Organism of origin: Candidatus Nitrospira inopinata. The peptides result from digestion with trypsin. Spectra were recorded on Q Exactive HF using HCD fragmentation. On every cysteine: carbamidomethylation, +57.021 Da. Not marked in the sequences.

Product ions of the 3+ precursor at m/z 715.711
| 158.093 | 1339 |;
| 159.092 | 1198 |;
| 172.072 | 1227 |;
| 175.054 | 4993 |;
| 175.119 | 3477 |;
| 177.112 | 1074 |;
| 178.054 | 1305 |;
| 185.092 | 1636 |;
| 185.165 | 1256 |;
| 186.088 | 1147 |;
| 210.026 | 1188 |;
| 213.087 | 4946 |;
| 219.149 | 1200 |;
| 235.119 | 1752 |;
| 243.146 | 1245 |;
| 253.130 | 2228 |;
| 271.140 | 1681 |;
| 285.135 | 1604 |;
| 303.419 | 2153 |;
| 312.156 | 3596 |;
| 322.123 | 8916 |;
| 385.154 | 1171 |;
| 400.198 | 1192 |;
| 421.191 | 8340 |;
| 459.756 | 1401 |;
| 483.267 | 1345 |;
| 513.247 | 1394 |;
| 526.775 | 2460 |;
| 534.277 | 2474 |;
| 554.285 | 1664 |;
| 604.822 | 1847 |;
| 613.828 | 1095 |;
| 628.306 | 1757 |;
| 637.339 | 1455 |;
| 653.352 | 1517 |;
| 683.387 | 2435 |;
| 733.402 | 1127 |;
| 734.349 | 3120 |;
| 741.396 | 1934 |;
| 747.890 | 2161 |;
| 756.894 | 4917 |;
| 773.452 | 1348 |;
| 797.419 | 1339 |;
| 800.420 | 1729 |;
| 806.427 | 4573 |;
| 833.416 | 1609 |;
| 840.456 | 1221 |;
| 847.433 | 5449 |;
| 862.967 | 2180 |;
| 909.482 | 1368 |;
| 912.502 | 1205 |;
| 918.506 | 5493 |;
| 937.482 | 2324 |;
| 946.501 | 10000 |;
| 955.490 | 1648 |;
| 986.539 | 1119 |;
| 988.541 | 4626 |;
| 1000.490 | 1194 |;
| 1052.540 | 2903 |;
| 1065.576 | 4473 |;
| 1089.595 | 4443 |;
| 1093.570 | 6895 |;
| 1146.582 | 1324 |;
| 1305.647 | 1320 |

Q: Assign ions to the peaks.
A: 175.119 y1, 773.452 y7, 988.541 y10, 1089.595 y11, 613.828 y12 2+, 756.894 y16 2+, 806.427 y17 2+, 862.967 y18 2+, 912.502 y19 2+, 175.054 b1, 322.123 b2, 421.191 b3, 534.277 b4, 158.093 y1-NH3, 604.822 y12-H2O 2+, 747.890 y16-H2O 2+, 797.419 y17-H2O 2+

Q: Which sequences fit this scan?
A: [Carbamyl]-MFVLVGATGHTGSAAAETLLR
Posterior probability: 0.90

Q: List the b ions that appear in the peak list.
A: b1, b2, b3 and b4.

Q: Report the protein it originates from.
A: NmrA-like domain-containing protein (NITINOP_0176, A0A0S4KPC9), residues 1 to 21.